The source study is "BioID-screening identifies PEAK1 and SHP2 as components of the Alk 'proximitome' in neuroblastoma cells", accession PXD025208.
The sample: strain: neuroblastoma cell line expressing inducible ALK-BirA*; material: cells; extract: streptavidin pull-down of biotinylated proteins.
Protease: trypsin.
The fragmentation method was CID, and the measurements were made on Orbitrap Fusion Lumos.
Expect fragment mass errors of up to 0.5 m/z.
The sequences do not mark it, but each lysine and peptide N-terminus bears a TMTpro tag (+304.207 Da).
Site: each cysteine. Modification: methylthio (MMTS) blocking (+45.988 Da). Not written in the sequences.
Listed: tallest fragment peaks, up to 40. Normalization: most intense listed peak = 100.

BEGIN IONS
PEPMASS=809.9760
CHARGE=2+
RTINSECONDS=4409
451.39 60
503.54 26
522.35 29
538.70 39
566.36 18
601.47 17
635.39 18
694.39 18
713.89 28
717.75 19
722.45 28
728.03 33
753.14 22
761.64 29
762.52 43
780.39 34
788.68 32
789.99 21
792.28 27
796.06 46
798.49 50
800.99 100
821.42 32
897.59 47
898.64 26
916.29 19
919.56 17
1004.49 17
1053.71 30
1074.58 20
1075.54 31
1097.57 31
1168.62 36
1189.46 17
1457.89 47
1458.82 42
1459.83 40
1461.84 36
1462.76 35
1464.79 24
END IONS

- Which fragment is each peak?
    451.39 y1
  522.35 y2
  798.49 y4
  897.59 y5
  1053.71 y7
  566.36 b3
  722.45 b5
  821.42 b6
  1097.57 b8
  1168.62 b9
  694.39 a5
  800.99 p-H2O++
  898.64 y5 iso1

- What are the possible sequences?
  GGFGVVFEAK
Estimated confidence: secure
Competing matches: none close

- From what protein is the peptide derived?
  Eukaryotic translation initiation factor 2-alpha kinase 3 (EIF2AK3, Q9NZJ5), residues 602 to 611.